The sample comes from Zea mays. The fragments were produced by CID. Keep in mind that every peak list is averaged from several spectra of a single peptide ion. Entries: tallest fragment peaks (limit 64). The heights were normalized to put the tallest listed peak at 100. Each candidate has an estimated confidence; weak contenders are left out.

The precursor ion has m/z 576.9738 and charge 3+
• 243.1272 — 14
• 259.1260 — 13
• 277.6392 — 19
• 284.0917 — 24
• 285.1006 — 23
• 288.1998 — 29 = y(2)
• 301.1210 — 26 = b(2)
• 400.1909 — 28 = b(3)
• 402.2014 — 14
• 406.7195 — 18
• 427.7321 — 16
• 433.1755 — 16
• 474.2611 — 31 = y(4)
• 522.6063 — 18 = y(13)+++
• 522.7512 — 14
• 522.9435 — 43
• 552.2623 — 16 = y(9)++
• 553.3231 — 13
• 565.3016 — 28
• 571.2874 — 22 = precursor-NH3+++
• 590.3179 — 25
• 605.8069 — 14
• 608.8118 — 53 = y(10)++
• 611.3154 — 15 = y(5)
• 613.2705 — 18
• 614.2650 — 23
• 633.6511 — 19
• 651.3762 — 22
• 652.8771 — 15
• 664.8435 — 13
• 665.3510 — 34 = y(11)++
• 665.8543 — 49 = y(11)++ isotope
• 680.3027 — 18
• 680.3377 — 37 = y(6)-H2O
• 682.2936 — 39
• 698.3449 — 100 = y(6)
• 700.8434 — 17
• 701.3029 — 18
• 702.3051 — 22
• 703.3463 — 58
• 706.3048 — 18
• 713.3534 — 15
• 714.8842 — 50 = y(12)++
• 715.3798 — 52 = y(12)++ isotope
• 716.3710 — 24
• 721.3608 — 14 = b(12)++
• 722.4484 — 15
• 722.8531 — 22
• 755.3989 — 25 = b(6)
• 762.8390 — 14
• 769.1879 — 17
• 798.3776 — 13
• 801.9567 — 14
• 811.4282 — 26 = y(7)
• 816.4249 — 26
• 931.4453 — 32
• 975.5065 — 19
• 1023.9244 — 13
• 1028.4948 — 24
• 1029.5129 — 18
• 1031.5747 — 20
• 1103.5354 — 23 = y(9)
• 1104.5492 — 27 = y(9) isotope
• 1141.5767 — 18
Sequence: YHVLLEYLSHADLR
How sure: confident
Modifications: none; Matched intensity: 43%; Cleavages seen: 11 of 13; Order taken from the database: A11-D12, L13-R14